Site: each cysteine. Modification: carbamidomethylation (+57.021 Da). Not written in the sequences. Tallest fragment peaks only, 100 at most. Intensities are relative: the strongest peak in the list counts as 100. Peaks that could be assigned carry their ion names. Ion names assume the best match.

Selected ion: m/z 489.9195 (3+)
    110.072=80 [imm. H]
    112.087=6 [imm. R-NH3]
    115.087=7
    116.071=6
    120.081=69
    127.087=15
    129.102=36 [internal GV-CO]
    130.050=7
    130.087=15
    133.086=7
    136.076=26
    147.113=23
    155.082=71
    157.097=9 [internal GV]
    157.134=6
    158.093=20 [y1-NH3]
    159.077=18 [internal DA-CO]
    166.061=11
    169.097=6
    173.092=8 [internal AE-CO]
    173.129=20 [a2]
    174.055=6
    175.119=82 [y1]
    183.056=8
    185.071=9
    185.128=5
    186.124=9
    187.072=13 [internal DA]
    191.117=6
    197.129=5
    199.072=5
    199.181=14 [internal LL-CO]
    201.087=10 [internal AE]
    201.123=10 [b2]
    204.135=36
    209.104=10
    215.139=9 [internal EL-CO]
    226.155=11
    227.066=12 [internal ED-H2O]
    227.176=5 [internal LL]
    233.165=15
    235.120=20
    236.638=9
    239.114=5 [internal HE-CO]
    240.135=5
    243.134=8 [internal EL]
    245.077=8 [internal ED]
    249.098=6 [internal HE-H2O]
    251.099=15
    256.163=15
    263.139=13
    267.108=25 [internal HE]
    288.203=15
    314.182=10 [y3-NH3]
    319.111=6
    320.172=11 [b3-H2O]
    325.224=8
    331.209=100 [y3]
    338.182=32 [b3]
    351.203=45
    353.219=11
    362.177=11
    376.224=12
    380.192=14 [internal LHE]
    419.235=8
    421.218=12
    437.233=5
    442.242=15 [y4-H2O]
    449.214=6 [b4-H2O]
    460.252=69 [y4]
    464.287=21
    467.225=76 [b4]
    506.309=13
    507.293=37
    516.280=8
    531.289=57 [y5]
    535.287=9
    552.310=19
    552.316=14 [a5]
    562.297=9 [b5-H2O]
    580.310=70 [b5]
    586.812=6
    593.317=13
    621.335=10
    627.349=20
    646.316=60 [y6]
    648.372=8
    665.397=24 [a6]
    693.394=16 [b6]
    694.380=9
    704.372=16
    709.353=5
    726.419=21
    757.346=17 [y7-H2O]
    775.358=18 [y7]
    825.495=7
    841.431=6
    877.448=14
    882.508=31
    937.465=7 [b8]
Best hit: SLHELLEDAEGVR - confident, 99%
Elemental formula: C62H102N18O23
Calculated mass: 1466.7365 Da
Precursor mass error: +0.1 ppm
Share of listed intensity explained: 54%
Bonds covered: 10 of 12
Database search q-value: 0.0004
Residues the ladder does not order: S1-L2, G11-V12

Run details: Organisms in this study: Spodoptera frugiperda and Trichoplusia ni. The sample: strain: Sf21; material: cells; extract: tryptic peptides, high pH reversed-phase prefractionated; method: MaxQuant Andromeda peak list, HCD FTMS. For digestion, trypsin was used. Peaks come from MaxQuant's processed lists, in which most multiply charged fragments are given as 1+.